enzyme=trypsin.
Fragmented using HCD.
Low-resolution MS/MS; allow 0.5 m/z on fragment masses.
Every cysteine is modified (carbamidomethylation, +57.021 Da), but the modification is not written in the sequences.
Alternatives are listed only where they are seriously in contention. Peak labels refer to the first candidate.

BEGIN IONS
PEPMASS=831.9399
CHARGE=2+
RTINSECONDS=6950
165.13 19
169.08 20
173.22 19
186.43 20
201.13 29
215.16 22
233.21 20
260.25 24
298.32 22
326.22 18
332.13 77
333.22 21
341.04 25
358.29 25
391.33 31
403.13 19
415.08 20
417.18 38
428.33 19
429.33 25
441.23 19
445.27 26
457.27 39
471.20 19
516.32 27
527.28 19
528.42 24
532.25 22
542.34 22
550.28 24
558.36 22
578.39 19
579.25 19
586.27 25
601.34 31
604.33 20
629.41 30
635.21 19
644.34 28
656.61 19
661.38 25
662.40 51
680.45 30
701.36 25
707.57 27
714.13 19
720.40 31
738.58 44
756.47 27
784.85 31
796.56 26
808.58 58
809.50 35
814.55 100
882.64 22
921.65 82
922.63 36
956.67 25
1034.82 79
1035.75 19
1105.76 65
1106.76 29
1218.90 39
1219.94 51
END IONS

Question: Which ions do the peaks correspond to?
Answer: 578.39 (y4+), 707.57 (y5+), 808.58 (y6+), 921.65 (y7+), 1034.82 (y8+), 1105.76 (y9+), 1218.90 (y10+), 332.13 (b3+), 445.27 (b4+), 558.36 (b5+), 629.41 (b6+), 956.67 (b9+), 809.50 (y6+ 13C), 922.63 (y7+ 13C), 1035.75 (y8+ 13C), 1106.76 (y9+ 13C)

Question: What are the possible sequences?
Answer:
#1 TDDILAILTEQQFR [0.99]